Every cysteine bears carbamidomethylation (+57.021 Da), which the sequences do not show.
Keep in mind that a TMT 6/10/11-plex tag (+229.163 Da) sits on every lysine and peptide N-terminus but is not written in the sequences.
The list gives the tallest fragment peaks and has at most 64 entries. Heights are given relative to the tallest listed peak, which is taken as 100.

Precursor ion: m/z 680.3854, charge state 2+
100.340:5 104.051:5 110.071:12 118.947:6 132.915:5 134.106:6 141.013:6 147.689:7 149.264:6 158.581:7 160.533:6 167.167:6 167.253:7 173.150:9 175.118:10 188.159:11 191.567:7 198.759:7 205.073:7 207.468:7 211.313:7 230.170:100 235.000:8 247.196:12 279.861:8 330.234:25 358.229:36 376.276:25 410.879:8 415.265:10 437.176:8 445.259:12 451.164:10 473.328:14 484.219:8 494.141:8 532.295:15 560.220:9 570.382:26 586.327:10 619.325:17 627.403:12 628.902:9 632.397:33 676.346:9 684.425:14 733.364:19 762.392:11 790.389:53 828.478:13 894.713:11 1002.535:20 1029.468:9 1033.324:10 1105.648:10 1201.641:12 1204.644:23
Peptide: QSSSGGGPPK
Confidence in the match: 99%
Close rivals: none in contention
Modifications: only the fixed ones | Elemental formula: C52[13C]8H100N14[15N]2O19 | Calculated mass: 1358.7560 Da | Share of listed intensity explained: 53% | Backbone bonds with an ion: 9 of 9 | Protein: Zinc finger and BTB domain-containing protein 3 (ZBTB3, Q9H5J0) | Measured neutral mass: 1358.756 Da | Order not fixed by the main ion series: none
Fragment assignments: cleaved tag (230.170), a1 (330.234), b1 (358.229), y1 (376.276), b2 (445.259), y2 (473.328), b3 (532.295), y3 (570.382), b4 (619.325), y4 (627.403), b5 (676.346), y5 (684.425), b6 (733.364), a7 (762.392), b7 (790.389), y7 (828.478), y9 (1002.535)

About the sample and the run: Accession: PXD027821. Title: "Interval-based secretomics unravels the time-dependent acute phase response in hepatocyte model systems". Species: Homo sapiens. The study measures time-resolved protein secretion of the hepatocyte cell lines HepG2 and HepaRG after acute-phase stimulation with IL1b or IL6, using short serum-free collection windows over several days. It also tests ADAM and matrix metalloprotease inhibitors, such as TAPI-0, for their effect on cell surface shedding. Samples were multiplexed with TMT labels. Sample conditions: material: secretome (cell culture supernatant). Peptides were generated by digestion with trypsin. Instrument for these spectra: Q Exactive.